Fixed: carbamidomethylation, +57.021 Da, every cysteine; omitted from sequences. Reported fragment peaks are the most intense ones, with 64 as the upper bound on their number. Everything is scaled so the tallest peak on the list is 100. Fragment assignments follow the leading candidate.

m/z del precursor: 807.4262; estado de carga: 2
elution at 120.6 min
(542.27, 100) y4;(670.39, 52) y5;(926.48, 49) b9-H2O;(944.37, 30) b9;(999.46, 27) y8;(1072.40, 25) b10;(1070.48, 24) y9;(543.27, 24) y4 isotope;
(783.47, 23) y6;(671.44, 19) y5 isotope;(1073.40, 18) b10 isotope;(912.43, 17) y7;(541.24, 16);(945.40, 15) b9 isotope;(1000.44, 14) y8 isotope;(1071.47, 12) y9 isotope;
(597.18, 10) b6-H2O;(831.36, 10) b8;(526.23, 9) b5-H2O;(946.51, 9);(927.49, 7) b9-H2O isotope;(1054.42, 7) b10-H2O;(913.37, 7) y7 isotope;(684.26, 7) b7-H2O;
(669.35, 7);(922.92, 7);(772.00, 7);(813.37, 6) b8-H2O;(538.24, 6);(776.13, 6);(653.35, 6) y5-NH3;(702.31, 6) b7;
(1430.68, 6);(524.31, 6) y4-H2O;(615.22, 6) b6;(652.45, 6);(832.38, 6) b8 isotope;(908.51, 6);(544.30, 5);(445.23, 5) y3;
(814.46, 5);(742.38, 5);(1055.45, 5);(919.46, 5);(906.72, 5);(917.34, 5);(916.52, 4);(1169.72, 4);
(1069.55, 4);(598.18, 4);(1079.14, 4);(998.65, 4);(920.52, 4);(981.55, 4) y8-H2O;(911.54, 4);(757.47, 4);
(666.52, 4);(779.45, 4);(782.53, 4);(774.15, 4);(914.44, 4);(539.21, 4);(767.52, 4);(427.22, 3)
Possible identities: {"SVEEVASEIQPFLR(+10)": "confident"}
Mods: a heavy SILAC label on R14
Molecular formula: C65[13C]6H114N14[15N]4O24
Theoretical neutral mass: 1612.8336 Da
Precursor error: +2.6 ppm
Explained intensity: 76%
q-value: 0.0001
Organism: Homo sapiens
Neutral mass: 1612.838 Da

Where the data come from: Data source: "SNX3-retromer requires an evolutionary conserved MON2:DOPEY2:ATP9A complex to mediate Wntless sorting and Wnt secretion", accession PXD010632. Source organism: Homo sapiens. Experimental condition: strain: RPE-1; material: cell lysate; extract: GFP nanotrap immunoprecipitation; silac channels: GFP (light), GFP-SNX3 (medium), GFP-SNX12 (heavy). Protein digestion was performed with trypsin. The spectra come from LTQ Orbitrap Velos, and fragmentation was by CID. Fragment tolerance: 0.5 m/z.